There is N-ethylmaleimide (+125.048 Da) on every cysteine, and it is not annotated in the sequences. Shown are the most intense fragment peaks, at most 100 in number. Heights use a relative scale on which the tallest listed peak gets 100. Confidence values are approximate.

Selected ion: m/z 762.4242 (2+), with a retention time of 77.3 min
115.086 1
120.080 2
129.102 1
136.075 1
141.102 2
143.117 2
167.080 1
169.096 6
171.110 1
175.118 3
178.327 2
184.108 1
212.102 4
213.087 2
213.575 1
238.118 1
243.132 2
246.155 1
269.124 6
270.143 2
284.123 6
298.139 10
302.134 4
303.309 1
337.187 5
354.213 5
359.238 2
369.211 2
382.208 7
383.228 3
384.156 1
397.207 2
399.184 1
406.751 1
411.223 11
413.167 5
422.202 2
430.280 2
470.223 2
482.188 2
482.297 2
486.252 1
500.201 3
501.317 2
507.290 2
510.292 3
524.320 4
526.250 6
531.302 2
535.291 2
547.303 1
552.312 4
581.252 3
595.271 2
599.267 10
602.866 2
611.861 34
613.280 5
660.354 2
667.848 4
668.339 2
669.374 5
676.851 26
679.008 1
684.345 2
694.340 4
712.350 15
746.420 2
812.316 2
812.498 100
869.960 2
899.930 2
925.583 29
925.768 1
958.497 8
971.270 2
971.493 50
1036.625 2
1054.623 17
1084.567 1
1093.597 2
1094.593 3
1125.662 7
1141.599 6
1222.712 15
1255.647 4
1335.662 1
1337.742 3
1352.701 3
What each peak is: y1 175.12 | y2 246.16 | y3 359.24 | y4 430.28 | y5 501.32 | y8 812.50 | y8^2+ 406.75 | y9 925.58 | y10 1054.62 | y11 1125.66 | y12 1222.71 | y12^2+ 611.86 | y13 1337.74 | y13^2+ 669.37 | b3 302.13 | b4 399.18 | b5 470.22 | b6 599.27 | b7 712.35 | y10-H2O 1036.63 | b2-H2O 169.10 | b3-H2O 284.12 | b6-H2O 581.25 | b7-H2O 694.34 | int. DP 213.09 | int. EL 243.13 | int. PAE 298.14 | int. PTLA 383.23 | int. PAEL 411.22 | int. DPAE 413.17
Sequence: VSDPAELPTLAALAR
Probability: 0.99
Bond coverage: 11 of 14; Order not fixed by the main ion series: V1-S2, P8-L10

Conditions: Species in the dataset: Yarrowia lipolytica and Rhodotorula toruloides. The sample: strain: IFO0880; material: cells; method: label-free data-dependent acquisition, Orbitrap Fusion Lumos. The digest was prepared with trypsin. Precursors were fragmented using HCD.